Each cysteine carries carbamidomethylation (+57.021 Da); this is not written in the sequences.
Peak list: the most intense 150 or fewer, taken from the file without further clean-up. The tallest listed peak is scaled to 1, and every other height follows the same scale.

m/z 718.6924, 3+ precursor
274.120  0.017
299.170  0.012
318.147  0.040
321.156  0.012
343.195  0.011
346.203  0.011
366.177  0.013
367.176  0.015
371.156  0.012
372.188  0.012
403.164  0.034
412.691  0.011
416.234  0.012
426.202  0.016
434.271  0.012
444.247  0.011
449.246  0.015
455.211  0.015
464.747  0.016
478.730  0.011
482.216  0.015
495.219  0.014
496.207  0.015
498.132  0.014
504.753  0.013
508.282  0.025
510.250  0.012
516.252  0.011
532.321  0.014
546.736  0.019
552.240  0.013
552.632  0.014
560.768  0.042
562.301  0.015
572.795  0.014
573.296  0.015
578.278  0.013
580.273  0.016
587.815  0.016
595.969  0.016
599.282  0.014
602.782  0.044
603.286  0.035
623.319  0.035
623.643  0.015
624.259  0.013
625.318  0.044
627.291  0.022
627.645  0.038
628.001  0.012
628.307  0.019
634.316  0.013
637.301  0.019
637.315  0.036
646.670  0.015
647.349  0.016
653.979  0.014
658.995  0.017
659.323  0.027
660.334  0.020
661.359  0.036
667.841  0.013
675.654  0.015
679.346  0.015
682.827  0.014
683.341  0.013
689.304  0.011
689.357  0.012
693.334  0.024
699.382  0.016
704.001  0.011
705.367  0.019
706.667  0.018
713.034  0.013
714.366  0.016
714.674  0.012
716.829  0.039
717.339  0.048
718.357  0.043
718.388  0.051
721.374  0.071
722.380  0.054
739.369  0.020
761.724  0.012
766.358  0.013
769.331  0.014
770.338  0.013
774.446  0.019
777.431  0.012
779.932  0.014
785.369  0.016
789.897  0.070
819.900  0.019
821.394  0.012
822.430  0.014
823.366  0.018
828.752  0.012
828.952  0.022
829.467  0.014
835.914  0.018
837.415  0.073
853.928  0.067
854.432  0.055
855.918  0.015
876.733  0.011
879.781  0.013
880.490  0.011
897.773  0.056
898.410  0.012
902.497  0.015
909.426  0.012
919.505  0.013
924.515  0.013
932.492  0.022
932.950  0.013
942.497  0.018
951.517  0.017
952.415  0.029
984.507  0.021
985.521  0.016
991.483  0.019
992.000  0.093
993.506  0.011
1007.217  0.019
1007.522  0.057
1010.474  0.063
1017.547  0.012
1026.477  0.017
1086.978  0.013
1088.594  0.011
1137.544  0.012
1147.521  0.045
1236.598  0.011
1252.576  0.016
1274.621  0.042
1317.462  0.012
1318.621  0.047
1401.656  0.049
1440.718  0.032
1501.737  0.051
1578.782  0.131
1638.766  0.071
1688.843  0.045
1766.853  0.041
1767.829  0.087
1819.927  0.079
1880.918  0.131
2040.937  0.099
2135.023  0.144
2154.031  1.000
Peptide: LCIEHVEEHGLDVDGIYR
Confidence in the match: probable
PTMs: only the fixed ones; Calculated monoisotopic mass: 2153.0212 Da; Explained intensity: 45%; Bonds covered: 13 of 17; Protein match: Rho GTPase-activating protein 12 (Arhgap12, Q8C0D4); Position in protein: 667-684; Observed mass: 2153.055 Da; Residues whose order the peaks leave open: V6-E7, G15-R18
What each peak is:
y4: 508.282
y5: 623.319
y7: 837.415
y9: 1007.522
y10 2+: 572.795
y11 2+: 637.315
y13: 1501.737
y14: 1638.766
y14 2+: 819.900
y15: 1767.829
y16: 1880.918
y16 3+: 627.645
y17: 2040.937
b2: 274.120
b4: 516.252
b8: 1010.474
b9: 1147.521
b10 2+: 602.782
b11 2+: 659.323
b12 2+: 716.829
b13 2+: 766.358
y2-NH3: 321.156
y6-NH3: 705.367
y8-H2O: 932.492
y11-H2O 2+: 628.307
y12-NH3 2+: 693.334
b5-H2O 2+: 318.147
parent: 2154.031
int EHV: 366.177
int CIE: 403.164
int EHVE: 495.219
y10 2+ isotope: 573.296
b10 2+ isotope: 603.286

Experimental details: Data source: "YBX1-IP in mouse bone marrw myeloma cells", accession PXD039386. Sample species: Mus musculus. The sample: material: bone marrow myeloma cells; treatment: immunoprecipitation with anti-YBX1 antibody; extract: YBX1 immunoprecipitate, in-gel trypsin digest. Cleavage enzyme: trypsin. For these measurements the instrument was Q Exactive HF and fragmentation was done by CID.